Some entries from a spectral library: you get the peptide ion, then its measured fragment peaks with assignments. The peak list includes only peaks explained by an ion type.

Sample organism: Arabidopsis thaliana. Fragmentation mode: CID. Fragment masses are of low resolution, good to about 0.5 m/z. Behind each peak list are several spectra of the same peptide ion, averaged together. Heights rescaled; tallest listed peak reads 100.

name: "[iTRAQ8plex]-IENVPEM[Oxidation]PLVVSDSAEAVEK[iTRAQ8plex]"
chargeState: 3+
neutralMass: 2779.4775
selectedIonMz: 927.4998
mass: [418.34, 451.15, 452.30, 562.35, 580.28, 581.36, 679.50, 721.87, 750.51, 760.35, 761.39, 771.58, 861.47, 862.41, 872.85, 879.52, 898.18, 950.32, 986.51, 1016.46, 1051.37, 1101.37, 1133.50, 1134.60, 1165.85, 1239.66, 1240.58, 1338.68, 1343.57, 1344.60, 1442.74, 1443.67, 1541.71, 1542.87]
height: [7, 53, 7, 19, 50, 9, 33, 29, 25, 100, 36, 19, 14, 8, 16, 23, 12, 8, 7, 11, 29, 37, 32, 18, 25, 32, 12, 12, 15, 7, 32, 19, 28, 16]
ann: ["b1", "y1", "y1 M+1", "y2-H2O", "y2", "y2 M+1", "y3", "b10 2+", "y4", "b4", "b4 M+1", "b11 2+", "y5-H2O", "y5-H2O M+1", "b13 2+", "y5", "y14 2+", "y6", "b6", "b16 2+", "b17 2+ or y17-H2O 2+", "b18 2+", "b7", "b7 M+1", "b19 2+", "y9", "y9 M+1", "y10", "b9", "b9 M+1", "b10", "b10 M+1", "b11", "b11 M+1"]
How sure: high, 99%

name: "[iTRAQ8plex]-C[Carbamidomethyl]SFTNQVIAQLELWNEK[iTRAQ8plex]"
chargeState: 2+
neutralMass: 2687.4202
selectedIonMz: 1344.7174
mass: [694.43, 880.71, 914.66, 993.76, 1042.55, 1105.69, 1122.78, 1141.63, 1142.65, 1235.68, 1254.80, 1325.72, 1326.62, 1417.79, 1434.74, 1435.84, 1453.83, 1454.73, 1548.01, 1566.88, 1647.09, 1647.97, 1696.03, 1809.04]
height: [26, 30, 28, 28, 52, 17, 28, 72, 33, 71, 100, 85, 47, 26, 92, 37, 25, 24, 58, 33, 18, 18, 32, 46]
ann: ["y3", "y4", "b5", "y5", "b6", "y6-NH3", "y6", "b7", "b7 M+1", "y7", "b8", "b9", "b9 M+1", "y9-NH3", "y9", "y9 M+1", "b10", "b10 M+1", "y10", "b11", "y11", "y11 M+1", "b12", "b13"]
How sure: high, 99%